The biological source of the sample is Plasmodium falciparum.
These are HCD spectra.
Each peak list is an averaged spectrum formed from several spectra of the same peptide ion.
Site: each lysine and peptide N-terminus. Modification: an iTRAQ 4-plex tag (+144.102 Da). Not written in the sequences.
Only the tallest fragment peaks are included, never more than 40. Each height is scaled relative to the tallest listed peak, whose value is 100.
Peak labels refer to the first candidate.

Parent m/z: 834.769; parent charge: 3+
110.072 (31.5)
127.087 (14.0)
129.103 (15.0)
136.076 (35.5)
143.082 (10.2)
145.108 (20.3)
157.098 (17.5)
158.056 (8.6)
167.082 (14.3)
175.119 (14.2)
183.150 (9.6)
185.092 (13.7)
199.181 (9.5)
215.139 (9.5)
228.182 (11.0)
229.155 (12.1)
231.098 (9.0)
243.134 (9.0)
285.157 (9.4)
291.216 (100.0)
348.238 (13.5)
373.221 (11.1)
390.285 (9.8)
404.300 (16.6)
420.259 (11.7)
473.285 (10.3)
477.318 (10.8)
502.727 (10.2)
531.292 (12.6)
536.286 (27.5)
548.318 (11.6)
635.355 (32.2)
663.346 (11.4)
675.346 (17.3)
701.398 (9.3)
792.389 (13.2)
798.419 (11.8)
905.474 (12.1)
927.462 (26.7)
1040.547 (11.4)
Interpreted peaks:
- y1, 291.216
- y2, 420.259
- y3, 548.318
- y4, 663.346
- y5, 792.389
- y6, 905.474
- b2, 373.221
- b3, 536.286
- b4, 635.355
- b5, 798.419
- b6, 927.462
- b7, 1040.547
- y3-NH3, 531.292
- int(PS-CO), 157.098
- int(PS-H2O), 167.082
- int(PS), 185.092
- int(EL-CO), 215.139
- int(EL), 243.134
- imm(Y), 136.076
- cleaved tag, 145.108
Peptide call: EVYVYELPSM[Oxidation]LLIEDQEK (very high, 99%)
Modified residues: oxidation on M10
Chemical formula: C108[13C]6H180N22[15N]2O36S
Matched intensity: 62%
Bond coverage: 12 of 17
Stretches of unproven order: E1-V2, P8-L12